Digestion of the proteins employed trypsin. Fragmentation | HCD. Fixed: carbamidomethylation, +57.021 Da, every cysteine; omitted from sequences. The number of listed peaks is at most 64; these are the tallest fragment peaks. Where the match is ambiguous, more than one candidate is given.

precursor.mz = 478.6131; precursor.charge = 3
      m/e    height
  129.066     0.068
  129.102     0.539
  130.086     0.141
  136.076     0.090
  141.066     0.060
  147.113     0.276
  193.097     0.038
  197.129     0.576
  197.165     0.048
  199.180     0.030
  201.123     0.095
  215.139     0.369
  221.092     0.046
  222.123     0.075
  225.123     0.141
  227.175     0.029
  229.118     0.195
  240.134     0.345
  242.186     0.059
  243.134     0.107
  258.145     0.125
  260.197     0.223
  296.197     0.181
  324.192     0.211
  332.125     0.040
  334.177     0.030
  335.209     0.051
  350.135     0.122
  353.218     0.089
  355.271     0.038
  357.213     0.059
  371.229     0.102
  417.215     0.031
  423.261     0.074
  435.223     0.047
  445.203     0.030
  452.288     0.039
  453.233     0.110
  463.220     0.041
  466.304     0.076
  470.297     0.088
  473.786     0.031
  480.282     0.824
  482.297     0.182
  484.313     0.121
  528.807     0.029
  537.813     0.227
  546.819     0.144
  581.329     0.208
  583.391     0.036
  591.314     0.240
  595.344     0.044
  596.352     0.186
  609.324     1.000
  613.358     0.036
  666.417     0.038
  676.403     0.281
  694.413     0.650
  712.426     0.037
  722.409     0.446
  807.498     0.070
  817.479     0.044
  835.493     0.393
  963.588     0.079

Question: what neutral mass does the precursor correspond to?
1432.817 Da, found by subtracting 1.00728 from the m/z and multiplying the difference by 3.

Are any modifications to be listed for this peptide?
No, none.

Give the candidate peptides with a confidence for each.
ELVEKLLEGYLK (99%)

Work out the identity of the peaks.
- 147.11: y1 +K
- 260.20: y2 +L
- 423.26: y3 +Y
- 480.28: y4 +G
- 609.32: y5 +E
- 722.41: y6 +L
- 835.49: y7 +L
- 963.59: y8 +K
- 482.30: y8^2+
- 546.82: y9^2+ +E
- 596.35: y10^2+ +V
- 243.13: b2 +EL
- 712.43: b6
- 129.10: y1-H2O
- 130.09: y1-NH3
- 242.19: y2-H2O
- 591.31: y5-H2O
- 817.48: y7-H2O
- 473.79: y8-NH3^2+
- 537.81: y9-H2O^2+
- 225.12: b2-H2O
- 324.19: b3-H2O
- 453.23: b4-H2O
- 581.33: b5-H2O
- 694.41: b6-H2O
- 807.50: b7-H2O
- 215.14: a2
- 193.10: int(GY-CO)
- 199.18: int(LL-CO)
- 201.12: int(VE-CO)
- 221.09: int(GY)
- 227.18: int(LL)
- 229.12: int(VE)
- 240.13: int(EK-H2O)
- 258.15: int(EK)
- 332.13: int(EGY-H2O)
- 334.18: int(GYL)
- 350.14: int(EGY)
- 353.22: int(EKL-H2O)
- 355.27: int(KLL)
- 357.21: int(VEK)
- 371.23: int(EKL)
- 463.22: int(LEGY)
- 470.30: int(LVEK)
- 484.31: int(EKLL)
- 136.08: immonium Y

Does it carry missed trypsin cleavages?
Total missed: 1 (after K5).

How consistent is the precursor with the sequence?
The calculated m/z comes out at 478.6132, for an error of -0.2 ppm.